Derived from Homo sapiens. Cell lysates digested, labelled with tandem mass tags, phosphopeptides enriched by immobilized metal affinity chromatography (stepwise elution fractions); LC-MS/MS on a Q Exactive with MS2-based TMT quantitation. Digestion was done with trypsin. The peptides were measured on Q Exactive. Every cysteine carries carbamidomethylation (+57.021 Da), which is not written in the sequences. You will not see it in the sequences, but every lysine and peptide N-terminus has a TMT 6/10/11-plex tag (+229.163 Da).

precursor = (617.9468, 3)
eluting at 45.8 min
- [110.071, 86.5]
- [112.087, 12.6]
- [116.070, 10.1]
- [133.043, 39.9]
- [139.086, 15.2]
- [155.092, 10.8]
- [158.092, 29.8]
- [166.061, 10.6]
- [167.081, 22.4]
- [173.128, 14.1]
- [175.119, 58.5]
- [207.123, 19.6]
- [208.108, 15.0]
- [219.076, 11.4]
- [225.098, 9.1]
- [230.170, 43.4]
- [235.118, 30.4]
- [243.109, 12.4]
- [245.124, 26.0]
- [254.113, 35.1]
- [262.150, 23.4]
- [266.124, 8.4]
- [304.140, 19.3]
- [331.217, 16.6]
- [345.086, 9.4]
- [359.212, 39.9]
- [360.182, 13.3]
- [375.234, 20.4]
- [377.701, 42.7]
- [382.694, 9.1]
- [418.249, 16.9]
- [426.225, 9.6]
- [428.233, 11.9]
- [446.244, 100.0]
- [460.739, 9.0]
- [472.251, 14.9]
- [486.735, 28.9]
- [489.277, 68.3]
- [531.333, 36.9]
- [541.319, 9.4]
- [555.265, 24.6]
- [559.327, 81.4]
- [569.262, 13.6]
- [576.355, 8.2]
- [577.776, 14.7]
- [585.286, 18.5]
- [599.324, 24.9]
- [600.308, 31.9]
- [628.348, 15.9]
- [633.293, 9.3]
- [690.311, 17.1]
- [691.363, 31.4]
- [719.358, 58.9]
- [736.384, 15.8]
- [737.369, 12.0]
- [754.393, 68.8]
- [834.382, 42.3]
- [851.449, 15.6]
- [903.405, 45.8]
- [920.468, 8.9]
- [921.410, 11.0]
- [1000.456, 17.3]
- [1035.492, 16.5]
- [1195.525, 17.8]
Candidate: ESLCDS[Phospho]PHQNLSR, probability 99%
Chemical formula: C69[13C]4H120N22[15N]O29PS | Explained intensity: 81% | Bonds covered: 11 of 12 | From protein: U2 snRNP-associated SURP motif-containing protein (U2SURP, O15042) | Taxon: Homo sapiens | Stretches of unproven order: H8-Q9
Fragment annotation: 110.071 = immonium H; 112.087 = immonium R-NH3; 133.043 = immonium C(cam); 158.092 = y1-NH3+; 175.119 = y1+; 207.123 = int. PH-CO; 230.170 = whole tag; 235.118 = int. PH; 243.109 = int. QN; 245.124 = y2-NH3+; 262.150 = y2+; 266.124 = int. HQ; 331.217 = a1+; 359.212 = b1+; 375.234 = y3+; 377.701 = y6++; 418.249 = a2+; 426.225 = y7++; 428.233 = b2-H2O+; 446.244 = b2+; 460.739 = y8-H3PO4++; 472.251 = y4-NH3+; 489.277 = y4+; 531.333 = a3+; 541.319 = b3-H2O+; 559.327 = b3+; 569.262 = b8-H3PO4++; 585.286 = precursor-H3PO4+++; 599.324 = y5-H2O+; 600.308 = y5-NH3+; 633.293 = b9-H3PO4++; 690.311 = b10-H3PO4++; 691.363 = a4+; 719.358 = b4+; 736.384 = y6-H2O+; 737.369 = y6-NH3+; 754.393 = y6+; 834.382 = b5+; 851.449 = y7+; 903.405 = b6-H3PO4+; 920.468 = y8-H3PO4+; 1000.456 = b7-H3PO4+; 1035.492 = y9-H3PO4+; 1195.525 = y10-H3PO4+